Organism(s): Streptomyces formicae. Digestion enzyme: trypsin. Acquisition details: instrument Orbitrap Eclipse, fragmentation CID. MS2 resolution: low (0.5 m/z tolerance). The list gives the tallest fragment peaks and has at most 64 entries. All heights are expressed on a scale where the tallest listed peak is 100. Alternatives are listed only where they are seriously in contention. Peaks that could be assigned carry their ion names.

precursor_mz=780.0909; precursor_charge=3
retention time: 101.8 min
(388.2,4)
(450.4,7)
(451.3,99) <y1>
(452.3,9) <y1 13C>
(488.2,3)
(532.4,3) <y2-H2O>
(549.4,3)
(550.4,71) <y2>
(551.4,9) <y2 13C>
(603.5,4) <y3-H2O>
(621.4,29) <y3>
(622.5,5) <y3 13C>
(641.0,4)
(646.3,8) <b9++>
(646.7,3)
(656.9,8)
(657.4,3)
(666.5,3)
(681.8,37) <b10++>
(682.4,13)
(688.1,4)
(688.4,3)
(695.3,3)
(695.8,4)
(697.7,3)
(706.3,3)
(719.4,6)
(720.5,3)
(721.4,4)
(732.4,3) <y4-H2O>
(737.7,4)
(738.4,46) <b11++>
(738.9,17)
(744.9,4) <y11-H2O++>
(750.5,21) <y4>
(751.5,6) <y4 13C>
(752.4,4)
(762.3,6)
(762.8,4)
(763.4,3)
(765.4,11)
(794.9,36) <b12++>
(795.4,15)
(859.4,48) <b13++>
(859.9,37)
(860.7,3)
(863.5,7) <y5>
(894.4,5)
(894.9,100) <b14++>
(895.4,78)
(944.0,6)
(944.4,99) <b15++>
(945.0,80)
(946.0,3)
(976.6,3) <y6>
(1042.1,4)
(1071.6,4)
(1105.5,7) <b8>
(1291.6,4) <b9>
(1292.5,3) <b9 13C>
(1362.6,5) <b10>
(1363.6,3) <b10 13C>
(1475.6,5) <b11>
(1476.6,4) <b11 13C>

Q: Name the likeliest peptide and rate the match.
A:
* (+304.21)-GGYSYDSAWAIIEAVK(+304.21), 99%

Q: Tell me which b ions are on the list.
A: b8, b9, b10, b11, b12, b13, b14 and b15.

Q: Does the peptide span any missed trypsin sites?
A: Zero.